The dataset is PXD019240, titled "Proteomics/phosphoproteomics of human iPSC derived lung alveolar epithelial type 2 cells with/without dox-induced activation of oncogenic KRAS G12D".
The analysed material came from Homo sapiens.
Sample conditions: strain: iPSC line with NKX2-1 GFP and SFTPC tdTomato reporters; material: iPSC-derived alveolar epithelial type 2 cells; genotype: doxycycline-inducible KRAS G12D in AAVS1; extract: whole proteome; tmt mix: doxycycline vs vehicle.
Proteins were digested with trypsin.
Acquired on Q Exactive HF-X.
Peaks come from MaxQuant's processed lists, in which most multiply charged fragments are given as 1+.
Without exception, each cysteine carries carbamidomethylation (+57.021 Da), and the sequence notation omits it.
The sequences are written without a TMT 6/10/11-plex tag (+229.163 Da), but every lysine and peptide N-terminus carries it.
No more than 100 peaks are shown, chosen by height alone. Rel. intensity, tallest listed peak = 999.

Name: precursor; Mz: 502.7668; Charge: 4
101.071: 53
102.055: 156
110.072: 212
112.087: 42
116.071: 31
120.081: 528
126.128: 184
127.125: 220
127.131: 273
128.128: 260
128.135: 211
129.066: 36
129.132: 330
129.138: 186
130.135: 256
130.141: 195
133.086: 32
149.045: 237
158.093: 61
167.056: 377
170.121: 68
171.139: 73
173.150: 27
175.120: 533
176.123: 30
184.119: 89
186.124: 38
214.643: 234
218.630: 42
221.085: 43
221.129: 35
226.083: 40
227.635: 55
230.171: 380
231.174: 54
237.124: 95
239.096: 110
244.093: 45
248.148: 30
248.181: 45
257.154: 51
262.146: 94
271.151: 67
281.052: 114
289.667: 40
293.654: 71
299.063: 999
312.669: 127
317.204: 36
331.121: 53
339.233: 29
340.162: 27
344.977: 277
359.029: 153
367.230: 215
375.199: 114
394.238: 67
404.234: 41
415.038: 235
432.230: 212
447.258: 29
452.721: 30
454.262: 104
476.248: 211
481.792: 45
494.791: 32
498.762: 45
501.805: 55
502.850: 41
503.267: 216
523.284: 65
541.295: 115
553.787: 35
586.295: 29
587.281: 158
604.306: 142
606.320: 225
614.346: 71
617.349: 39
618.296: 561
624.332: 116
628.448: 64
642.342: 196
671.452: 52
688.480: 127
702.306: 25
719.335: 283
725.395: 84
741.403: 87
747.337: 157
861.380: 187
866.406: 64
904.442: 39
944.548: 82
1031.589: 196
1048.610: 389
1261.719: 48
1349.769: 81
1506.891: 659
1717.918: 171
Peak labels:
175.120  y1
688.480  y3
1048.610  y7
1261.719  y9
317.204  b1
432.230  b2
618.296  b4
747.337  b5
861.380  b6
158.093  y1-NH3
671.452  y3-NH3
944.548  y6-NH3
1031.589  y7-NH3
404.234  a2
102.055  E immonium
112.087  R-NH3 immonium
230.171  cleaved tag
126.128  reporter ion
127.125  reporter ion
127.131  reporter ion
128.128  reporter ion
128.135  reporter ion
129.132  reporter ion
129.138  reporter ion
130.135  reporter ion
130.141  reporter ion
176.123  y1 M+1
231.174  cleaved tag M+1
Interpretation: SDADENVSASDKRR, probability 99%
Theoretical neutral mass: 2007.0387 Da
Mass error: -0.3 ppm
Share of listed intensity explained: 38%
Bonds covered: 8 of 13
Organism: Homo sapiens
Measured neutral mass: 2007.038 Da